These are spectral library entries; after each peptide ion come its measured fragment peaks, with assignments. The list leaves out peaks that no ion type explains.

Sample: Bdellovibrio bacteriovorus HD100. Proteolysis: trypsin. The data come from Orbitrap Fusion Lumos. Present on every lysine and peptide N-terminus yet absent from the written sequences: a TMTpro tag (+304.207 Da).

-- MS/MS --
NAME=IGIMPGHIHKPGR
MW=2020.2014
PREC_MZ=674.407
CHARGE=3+
292.139 <9> (internal PGH)
305.213 <42> (cleaved tag)
312.166 <7> (y3-NH3)
329.192 <100> (y3)
390.303 <25> (a1)
405.223 <7> (internal PGHI)
418.298 <59> (b1)
449.779 <16> (y5++)
475.319 <38> (b2)
505.791 <24> (b7++)
560.408 <20> (a3)
570.367 <13> (internal HK)
574.851 <10> (y7++)
588.403 <71> (b3)
630.864 <9> (b9++)
651.888 <63> (y9++)
668.732 <14> (parent-NH3+++)
669.066 <32> (parent-NH3+++ isotope)
717.408 <22> (y10++)
717.908 <27> (y10++ isotope)
719.443 <94> (b4)
744.468 <10> (y4-NH3)
761.495 <37> (y4)
802.461 <30> (y12++)
802.962 <41> (y12++ isotope)
847.013 <10> (b10++)
873.518 <34> (b6)
898.552 <79> (y5)
1010.576 <21> (b7)
1011.642 <34> (y6)
1205.712 <10> (y8)
1206.716 <11> (y8 isotope)
1260.714 <6> (b9)
1285.737 <7> (y9-NH3)
1302.768 <95> (y9)
1433.812 <22> (y10)
1434.806 <23> (y10 isotope)
1603.925 <11> (y12)
1604.918 <16> (y12 isotope)
ID confidence: 0.99

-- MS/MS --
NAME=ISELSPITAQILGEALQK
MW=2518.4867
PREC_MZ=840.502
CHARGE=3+
173.091 <8> (internal TA)
200.102 <4> (internal AQ)
242.149 <7> (internal QI)
258.108 <6> (internal GEA)
294.181 <26> (internal PIT-H2O)
301.150 <8> (internal TAQ)
305.213 <4> (cleaved tag)
312.191 <14> (internal PIT)
371.192 <4> (internal LGEA)
418.299 <8> (b1)
451.319 <50> (y1)
466.274 <10> (y6-H2O++)
511.287 <13> (internal PITAQ)
562.351 <13> (y2-NH3)
579.377 <45> (y2)
634.372 <15> (b3)
692.460 <30> (y3)
729.429 <21> (y11-H2O++)
747.455 <32> (b4)
763.499 <20> (y4)
806.489 <4> (a5)
816.480 <23> (b5-H2O)
834.487 <100> (b5)
892.544 <6> (y5)
949.562 <42> (y6)
1044.623 <32> (b7)
1062.640 <21> (y7)
1145.666 <8> (b8)
1216.716 <9> (b9)
ID confidence: 0.99

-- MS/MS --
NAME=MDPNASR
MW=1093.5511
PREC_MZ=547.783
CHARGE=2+
175.119 <46> (y1)
255.109 <2> (internal NAS-H2O)
273.119 <8> (internal NAS)
283.141 <3> (internal PNA)
305.216 <3> (cleaved tag)
333.190 <1> (y3)
370.174 <2> (internal PNAS)
430.206 <2> (y4-NH3)
436.256 <3> (b1)
526.277 <3> (y5-H2O)
527.256 <7> (y5-NH3)
544.283 <100> (y5)
551.282 <33> (b2)
642.287 <1> (y6-NH3)
659.312 <1> (y6)
762.374 <6> (b4)
833.417 <1> (b5)
ID confidence: 0.95